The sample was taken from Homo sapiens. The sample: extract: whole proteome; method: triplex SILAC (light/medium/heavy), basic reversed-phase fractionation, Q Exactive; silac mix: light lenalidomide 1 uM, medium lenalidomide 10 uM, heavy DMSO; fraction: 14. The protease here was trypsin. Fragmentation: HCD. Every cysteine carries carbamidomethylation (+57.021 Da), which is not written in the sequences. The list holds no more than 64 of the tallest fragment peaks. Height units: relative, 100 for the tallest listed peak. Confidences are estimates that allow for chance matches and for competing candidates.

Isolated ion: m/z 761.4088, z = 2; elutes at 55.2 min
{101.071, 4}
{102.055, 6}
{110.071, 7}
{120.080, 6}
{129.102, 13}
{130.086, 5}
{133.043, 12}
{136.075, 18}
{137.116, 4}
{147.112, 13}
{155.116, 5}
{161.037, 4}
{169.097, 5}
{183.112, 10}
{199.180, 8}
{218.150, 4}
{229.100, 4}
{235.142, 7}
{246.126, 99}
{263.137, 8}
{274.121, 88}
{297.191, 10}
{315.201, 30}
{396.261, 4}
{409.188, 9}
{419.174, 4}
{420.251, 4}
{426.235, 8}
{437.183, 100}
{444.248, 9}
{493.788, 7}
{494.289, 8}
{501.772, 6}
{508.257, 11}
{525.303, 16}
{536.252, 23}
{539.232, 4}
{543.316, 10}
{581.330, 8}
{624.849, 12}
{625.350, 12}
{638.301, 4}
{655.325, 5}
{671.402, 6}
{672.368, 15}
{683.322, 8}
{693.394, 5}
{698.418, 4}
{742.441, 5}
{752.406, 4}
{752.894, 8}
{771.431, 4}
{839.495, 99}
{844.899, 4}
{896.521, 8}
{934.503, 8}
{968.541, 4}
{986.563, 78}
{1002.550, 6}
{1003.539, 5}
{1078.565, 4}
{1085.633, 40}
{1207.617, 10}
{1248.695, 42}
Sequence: CLYVFPAKVEPAK
How sure: 0.99
Modified residues: only the fixed ones; Chemical formula: C72H112N16O18S; Precursor mass error: -2.0 ppm; Matched intensity: 87%; Protein: (E3-independent) E2 ubiquitin-conjugating enzyme (UBE2O, Q9C0C9); Protein positions: 353-365; Measured neutral mass: 1520.803 Da; Residues the ladder does not order: C1-L2
Assigned peaks:
Imm-E: 102.06
Imm-F: 120.08
y1-H2O: 129.10
y1-NH3: 130.09
a1: 133.04
Imm-Y: 136.08
y1: 147.11
int PA: 169.10
y2: 218.15
int YV-CO: 235.14
a2: 246.13
int YV: 263.14
b2: 274.12
y3-H2O: 297.19
y3: 315.20
int PAKV: 396.26
a3: 409.19
b3-H2O: 419.17
y8++: 420.25
y4-H2O: 426.24
b3: 437.18
y4: 444.25
y9++: 493.79
y9++ iso1: 494.29
a4: 508.26
y5-H2O: 525.30
b4: 536.25
y5: 543.32
y11++: 624.85
y11++ iso1: 625.35
a5: 655.33
y6: 671.40
b5: 683.32
y7: 742.44
p-H2O++: 752.41
p-NH3++: 752.89
y8: 839.50
y9-H2O: 968.54
y9: 986.56
b9: 1078.57
y10: 1085.63
b10: 1207.62
y11: 1248.70